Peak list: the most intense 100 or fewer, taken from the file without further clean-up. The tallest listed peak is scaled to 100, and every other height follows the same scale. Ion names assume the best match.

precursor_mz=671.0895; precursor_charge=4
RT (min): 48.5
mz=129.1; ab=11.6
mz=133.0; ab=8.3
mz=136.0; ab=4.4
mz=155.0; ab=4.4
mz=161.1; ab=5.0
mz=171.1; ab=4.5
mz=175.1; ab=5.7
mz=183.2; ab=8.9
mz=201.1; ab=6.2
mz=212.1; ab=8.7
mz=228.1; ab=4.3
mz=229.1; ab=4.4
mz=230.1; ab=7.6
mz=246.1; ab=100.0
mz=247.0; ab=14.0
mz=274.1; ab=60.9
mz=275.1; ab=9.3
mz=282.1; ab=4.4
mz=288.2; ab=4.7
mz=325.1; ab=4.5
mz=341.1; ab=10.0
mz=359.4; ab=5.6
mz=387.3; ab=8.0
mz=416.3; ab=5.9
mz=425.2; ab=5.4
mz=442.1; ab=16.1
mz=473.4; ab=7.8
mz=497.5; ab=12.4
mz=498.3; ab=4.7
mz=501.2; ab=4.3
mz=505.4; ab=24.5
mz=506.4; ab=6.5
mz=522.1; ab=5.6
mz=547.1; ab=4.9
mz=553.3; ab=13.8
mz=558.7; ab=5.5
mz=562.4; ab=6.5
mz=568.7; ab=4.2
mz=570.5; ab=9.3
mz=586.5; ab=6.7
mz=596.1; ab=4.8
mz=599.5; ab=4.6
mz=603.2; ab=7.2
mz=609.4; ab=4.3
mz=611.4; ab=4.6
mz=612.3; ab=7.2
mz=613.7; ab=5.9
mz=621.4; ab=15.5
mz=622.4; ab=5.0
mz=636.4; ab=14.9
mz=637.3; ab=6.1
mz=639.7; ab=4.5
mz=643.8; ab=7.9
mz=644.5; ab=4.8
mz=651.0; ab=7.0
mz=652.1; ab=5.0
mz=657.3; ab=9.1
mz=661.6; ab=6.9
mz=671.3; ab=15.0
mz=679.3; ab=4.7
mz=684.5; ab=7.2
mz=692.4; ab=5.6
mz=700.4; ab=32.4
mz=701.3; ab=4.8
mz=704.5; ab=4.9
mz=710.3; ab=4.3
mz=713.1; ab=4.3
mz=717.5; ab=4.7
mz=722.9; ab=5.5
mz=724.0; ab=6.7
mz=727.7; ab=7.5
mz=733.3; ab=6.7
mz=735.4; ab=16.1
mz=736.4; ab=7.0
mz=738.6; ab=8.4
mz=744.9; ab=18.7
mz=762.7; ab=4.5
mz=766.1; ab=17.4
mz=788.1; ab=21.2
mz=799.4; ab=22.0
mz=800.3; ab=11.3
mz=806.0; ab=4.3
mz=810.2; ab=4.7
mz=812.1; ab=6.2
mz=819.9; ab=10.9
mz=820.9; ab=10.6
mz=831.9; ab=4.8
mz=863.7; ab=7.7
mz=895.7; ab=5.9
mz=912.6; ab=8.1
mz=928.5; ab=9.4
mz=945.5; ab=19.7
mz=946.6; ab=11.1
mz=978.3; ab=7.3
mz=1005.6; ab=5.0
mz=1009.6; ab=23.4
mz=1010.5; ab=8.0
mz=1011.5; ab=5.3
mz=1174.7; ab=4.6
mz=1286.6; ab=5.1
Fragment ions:
- a1, 133.0
- y1, 175.1
- a2, 246.1
- b2, 274.1
- y2, 288.2
- b3, 387.3
- y3, 416.3
- y8^2, 505.4
- y4, 553.3
- b11^2, 599.5
- y5, 700.4
- y5 iso1, 701.3
- b6-NH3, 710.3
- y6, 799.4
- y6 iso1, 800.3
- y14^2, 819.9
- y7, 912.6
- a8, 928.5
- y8, 1009.6
- y8 iso1, 1010.5
First choice: C(+57.02)IIPNETKSPGVM(+15.99)DNPLVM(+15.99)HQLR [99%]
Modified residues: carbamidomethylation on C1, oxidation on M13 and oxidation on M19 | Precursor error: +5.7 ppm | Cleavages seen: 12 of 22 | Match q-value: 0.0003 | Protein: Myosin-7 (MYH7, P12883) | Species: Homo sapiens

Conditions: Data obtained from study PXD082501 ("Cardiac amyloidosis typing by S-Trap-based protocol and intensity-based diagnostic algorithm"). The sample was taken from Homo sapiens. Conditions of this sample: material: endomyocardial biopsy, amyloid-rich microdissected area; clinical group: cardiac amyloidosis; extract: S-Trap tryptic digest. Enzyme: trypsin. Instrument = Orbitrap Fusion; fragmentation = HCD. Expect fragment mass errors of up to 0.5 m/z.